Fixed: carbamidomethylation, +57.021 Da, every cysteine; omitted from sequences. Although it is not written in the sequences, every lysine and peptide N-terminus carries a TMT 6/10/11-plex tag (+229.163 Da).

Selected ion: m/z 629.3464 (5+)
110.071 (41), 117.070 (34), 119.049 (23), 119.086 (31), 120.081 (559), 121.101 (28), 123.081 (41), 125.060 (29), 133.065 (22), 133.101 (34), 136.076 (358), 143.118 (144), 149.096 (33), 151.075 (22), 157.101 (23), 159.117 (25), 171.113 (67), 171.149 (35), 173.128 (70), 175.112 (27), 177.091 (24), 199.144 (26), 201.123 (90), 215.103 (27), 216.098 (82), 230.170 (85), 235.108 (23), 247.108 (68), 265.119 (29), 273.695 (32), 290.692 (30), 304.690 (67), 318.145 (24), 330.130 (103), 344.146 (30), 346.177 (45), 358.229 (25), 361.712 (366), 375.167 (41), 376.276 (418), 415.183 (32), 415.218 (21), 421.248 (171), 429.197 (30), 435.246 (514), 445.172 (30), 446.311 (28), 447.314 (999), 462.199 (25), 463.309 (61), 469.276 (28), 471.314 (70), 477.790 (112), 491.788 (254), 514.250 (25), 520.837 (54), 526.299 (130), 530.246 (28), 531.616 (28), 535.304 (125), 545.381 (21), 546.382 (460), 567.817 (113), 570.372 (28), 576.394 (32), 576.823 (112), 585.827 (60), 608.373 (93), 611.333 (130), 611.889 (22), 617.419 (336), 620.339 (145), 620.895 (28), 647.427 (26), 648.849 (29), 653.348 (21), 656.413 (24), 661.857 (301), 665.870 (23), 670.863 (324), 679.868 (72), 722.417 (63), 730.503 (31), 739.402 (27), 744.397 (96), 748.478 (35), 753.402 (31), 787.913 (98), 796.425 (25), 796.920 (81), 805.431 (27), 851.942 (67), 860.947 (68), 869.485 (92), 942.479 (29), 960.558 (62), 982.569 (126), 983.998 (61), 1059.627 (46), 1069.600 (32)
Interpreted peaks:
mz,ion
110.07,imm(H)
120.08,imm(F)
136.08,imm(Y)
143.12,int(AV-CO)
171.11,int(AV)
171.15,int(VV-CO)
173.13,int(IS-CO)
199.14,int(VV)
201.12,int(IS)
215.10,int(VD)
216.10,int(SQ)
230.17,cleaved tag
235.11,int(FS)
247.11,int(YT-H2O)
265.12,int(YT)
273.70,y3^2
304.69,b3^2
330.13,int(VDD)
344.15,int(DDI)
358.23,b1
361.71,b4^2
376.28,y1
415.18,int(DDIA)
415.22,int(TVVD)
429.20,int(VVDD)
435.25,b5^2
447.31,y2
471.31,b2
491.79,b6^2
526.30,b7-H2O^2
535.30,b7^2
546.38,y3
576.82,b8-H2O^2
585.83,b8^2
608.37,b3
617.42,y4
620.34,b9-H2O^2
670.86,b10-H2O^2
679.87,b10^2
722.42,b4
730.50,y5
744.40,b11-H2O^2
753.40,b11^2
787.91,b12-H2O^2
796.92,b12^2
851.94,b13-H2O^2
860.95,b13^2
869.49,b5
942.48,b14^2
960.56,y7
982.57,b6
984.00,b15-H2O^2
1059.63,y8
1069.60,b7
First choice: QIHNFISTSTFSQYTVVDDIAVAK (confidence 99%)
Modifications: only the fixed ones
Chemical formula: C137[13C]8H226N32[15N]2O43
Backbone bonds with an ion: 20 of 23
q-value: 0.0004
From protein: Alcohol dehydrogenase 1 (Adh1, P00329)

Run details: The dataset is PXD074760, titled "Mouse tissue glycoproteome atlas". Sample: Mus musculus. Conditions of this sample: strain: C57BL/6N; material: small intestine; extract: glycopeptide enriched (ZIC-HILIC); sex: 5 male and 5 female mice plus pooled reference in one TMT set. The proteins had been digested by trypsin. The measurements used Orbitrap Exploris 240 as the mass spectrometer and HCD for fragmentation.